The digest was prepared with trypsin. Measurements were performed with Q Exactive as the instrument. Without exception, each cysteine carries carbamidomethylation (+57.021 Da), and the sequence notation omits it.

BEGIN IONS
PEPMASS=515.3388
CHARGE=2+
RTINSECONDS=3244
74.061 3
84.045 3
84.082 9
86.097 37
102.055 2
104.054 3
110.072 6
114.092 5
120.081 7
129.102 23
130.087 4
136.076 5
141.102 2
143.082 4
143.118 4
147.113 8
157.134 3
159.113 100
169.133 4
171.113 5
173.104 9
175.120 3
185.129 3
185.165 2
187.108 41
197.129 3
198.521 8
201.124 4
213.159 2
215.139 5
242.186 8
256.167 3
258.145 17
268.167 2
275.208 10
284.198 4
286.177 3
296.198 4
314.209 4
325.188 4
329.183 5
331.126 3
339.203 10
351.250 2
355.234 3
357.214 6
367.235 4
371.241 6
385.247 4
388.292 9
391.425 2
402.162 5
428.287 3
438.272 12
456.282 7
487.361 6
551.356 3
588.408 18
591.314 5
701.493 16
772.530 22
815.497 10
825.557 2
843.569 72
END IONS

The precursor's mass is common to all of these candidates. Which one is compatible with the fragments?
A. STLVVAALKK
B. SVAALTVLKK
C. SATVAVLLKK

B
b and y ions with a match: 3 for A, 12 for B and 3 for C.

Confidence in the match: 99%
Explained peaks: 159.113 a2 | 843.569 y8 | 187.108 b2 | 86.097 immonium L/I | 129.102 y1-H2O | 772.530 y7 | 588.408 y5 | 258.145 b3 | 701.493 y6 | 275.208 y2 | 388.292 y3 | 84.082 immonium K-NH3 | 242.186 internal-LK | 147.113 y1 | 487.361 y4 | 357.214 internal-AALT | 171.113 internal-VA | 215.139 internal-LT | 329.183 b4 | 143.118 internal-VA-CO | 385.247 internal-ALTV | 296.198 internal-LTV-H2O | 314.209 internal-LTV | 130.087 y1-NH3 | 201.124 internal-TV | 143.082 internal-AA | 157.134 internal-AL-CO | 185.129 internal-AL | 355.234 internal-VAAL | 197.129 internal-LT-H2O | 286.177 internal-ALT | 256.167 internal-AAL | 74.061 immonium T | 825.557 y8-H2O | 185.165 internal-VL-CO | 351.250 y6++ | 213.159 internal-VL | 268.167 internal-ALT-H2O